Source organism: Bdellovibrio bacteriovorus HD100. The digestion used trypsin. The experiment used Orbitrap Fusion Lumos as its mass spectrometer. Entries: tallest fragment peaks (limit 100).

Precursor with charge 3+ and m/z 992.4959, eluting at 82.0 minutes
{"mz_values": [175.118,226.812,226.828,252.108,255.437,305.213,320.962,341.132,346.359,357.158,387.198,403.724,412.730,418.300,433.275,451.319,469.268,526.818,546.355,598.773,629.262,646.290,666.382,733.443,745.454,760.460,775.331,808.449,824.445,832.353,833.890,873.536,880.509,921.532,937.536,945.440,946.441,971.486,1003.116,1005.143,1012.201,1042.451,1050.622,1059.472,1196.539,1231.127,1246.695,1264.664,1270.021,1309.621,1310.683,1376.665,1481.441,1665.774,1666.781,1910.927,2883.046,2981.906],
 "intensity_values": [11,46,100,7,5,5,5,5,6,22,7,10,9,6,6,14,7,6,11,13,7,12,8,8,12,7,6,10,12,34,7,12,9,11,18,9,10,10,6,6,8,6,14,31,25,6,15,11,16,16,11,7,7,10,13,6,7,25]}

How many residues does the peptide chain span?
It contains 23 residues.

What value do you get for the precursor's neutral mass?
Evaluating 3 × (m/z − 1.00728) gives 2974.466 Da.

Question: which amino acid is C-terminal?
Arginine [R].

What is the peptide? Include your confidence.
(+304.21)-M(+15.99)TIGTILMEPMQIHNIGENNNER
How sure: 0.99
Other possibilities: -

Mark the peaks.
[(175.118, "y1"), (305.213, "cleaved tag"), (357.158, "internal PMQ"), (598.773, "y10++"), (629.262, "y5-NH3"), (646.290, "y5"), (666.382, "b3"), (775.331, "y6"), (824.445, "b5"), (832.353, "y7"), (873.536, "b6-CH4SO"), (937.536, "b6"), (945.440, "y8"), (946.441, "y8 M+1"), (1042.451, "y9-NH3"), (1050.622, "b7"), (1059.472, "y9"), (1196.539, "y10"), (1246.695, "b9-CH4SO"), (1309.621, "y11"), (1665.774, "y14"), (1666.781, "y14 M+1")]